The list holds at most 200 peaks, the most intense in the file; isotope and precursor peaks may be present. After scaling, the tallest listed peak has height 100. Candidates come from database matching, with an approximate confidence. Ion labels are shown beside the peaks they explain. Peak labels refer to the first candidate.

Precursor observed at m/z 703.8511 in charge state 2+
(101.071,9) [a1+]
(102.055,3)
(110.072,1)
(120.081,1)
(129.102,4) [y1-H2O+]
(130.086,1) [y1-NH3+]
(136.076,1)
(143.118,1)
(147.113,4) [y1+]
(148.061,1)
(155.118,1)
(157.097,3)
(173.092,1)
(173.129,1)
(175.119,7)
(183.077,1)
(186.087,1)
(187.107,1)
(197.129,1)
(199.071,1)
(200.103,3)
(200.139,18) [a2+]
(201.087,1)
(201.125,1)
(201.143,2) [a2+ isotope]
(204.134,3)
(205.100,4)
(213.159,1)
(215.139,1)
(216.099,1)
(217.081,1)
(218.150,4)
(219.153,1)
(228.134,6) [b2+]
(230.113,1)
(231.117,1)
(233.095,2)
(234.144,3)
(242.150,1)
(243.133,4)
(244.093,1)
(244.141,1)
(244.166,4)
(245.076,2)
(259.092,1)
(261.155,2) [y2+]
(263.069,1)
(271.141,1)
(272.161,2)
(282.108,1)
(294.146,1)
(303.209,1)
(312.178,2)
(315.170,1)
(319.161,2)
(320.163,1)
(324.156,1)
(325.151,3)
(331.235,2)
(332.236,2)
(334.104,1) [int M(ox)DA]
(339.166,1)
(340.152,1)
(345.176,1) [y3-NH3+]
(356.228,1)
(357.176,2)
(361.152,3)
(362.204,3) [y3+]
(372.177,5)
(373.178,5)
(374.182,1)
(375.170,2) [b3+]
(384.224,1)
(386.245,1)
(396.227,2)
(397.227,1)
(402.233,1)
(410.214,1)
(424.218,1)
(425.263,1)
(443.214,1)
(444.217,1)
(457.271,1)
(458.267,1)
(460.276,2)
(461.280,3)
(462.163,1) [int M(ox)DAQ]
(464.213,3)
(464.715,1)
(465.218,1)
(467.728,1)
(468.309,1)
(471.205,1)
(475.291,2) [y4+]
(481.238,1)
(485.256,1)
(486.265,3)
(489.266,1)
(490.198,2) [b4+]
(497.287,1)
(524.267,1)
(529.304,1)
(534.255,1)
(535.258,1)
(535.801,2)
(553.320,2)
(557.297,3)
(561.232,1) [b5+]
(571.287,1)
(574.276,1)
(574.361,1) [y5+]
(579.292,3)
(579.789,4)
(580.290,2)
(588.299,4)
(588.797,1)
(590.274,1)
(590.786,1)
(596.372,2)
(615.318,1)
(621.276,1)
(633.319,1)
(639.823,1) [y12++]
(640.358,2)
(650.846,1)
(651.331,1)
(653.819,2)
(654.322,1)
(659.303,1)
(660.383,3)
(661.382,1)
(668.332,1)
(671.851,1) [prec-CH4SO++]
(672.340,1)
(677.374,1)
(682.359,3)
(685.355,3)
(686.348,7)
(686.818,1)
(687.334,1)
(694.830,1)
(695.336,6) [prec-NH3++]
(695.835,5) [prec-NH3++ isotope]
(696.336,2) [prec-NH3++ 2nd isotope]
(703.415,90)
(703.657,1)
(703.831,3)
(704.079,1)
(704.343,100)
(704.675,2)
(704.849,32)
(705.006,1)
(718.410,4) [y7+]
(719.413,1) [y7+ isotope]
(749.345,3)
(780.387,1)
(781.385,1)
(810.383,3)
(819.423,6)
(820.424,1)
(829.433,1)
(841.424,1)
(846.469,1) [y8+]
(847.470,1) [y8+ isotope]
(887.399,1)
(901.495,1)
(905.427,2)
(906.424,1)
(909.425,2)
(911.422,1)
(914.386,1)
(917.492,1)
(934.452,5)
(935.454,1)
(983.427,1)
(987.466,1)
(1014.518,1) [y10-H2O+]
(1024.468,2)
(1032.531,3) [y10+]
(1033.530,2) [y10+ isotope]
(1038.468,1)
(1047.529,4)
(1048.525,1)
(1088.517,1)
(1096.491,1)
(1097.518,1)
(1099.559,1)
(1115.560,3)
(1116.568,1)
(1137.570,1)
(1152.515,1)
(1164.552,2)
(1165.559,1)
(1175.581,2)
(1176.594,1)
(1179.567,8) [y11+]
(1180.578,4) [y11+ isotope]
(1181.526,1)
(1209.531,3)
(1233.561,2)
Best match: (cam)-AVM(ox)DAQGSVLTNK, 85% or none of these, 15%
Modified residues: carbamidomethylation on the N-terminus and oxidation on M3 | Calculated mass: 1405.6871 Da | Bond coverage: 11 of 12 | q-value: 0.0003 | Order not fixed by the main ion series: G7-S8

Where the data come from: Sample conditions: organism: Synechococcus; treatment: uninfected. Enzyme: trypsin. Fragmentation: HCD; instrument: Q Exactive.